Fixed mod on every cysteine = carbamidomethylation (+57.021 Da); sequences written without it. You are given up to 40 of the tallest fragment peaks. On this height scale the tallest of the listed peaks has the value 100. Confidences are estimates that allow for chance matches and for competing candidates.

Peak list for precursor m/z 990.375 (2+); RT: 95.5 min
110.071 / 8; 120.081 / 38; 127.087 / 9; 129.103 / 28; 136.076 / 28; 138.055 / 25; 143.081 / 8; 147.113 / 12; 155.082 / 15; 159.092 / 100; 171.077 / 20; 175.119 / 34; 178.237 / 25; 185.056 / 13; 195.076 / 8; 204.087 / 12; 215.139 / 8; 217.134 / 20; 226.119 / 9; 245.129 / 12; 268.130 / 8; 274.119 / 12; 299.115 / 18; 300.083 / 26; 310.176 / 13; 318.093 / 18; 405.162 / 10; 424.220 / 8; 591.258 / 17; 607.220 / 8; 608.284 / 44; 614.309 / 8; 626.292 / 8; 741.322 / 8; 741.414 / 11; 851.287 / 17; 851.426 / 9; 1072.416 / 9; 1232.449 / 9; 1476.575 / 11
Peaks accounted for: y1+ +K 147.113 | y2+ +Y 310.176 | y3+ +N 424.220 | y4+ +W[Oxidation] 626.292 | y5+ +D 741.322 | y8+ +SDE 1072.416 | y9+ +C 1232.449 | y11+ +PF 1476.575 | b3+ +DSD 318.093 | y1-H2O+ 129.103 | y4-H2O+ 608.284 | b2-H2O+ 185.056 | b3-H2O+ 300.083 | internal PF-CO 217.134 | internal PF 245.129 | internal PFC 405.162 | internal PFCSD 607.220 | imm F 120.081 | imm Y 136.076 | imm W 159.092
Best match: DSDWPFCSDEDW[Oxidation]NYK (prob. 0.90)
Molecular formula: C87H110N20O32S | Monoisotopic mass: 1978.7316 Da | Backbone bonds with an ion: 9 of 14 | Residues whose order the peaks leave open: D1-D3, P5-F6, S8-E10

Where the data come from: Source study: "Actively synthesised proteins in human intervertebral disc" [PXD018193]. The sample was sourced from Homo sapiens. Recorded for this sample: material: nucleus pulposus; treatment: ex vivo explant culture with heavy arginine and lysine in hypoxia (1% oxygen); time: 7 days; medium: arginine- and lysine-free alpha-MEM with 10% dialysed FBS, Arg6 and Lys4. The protein sample was treated with trypsin for digestion. Mass spectrometer: Orbitrap Fusion Lumos. Fragmentation method: HCD.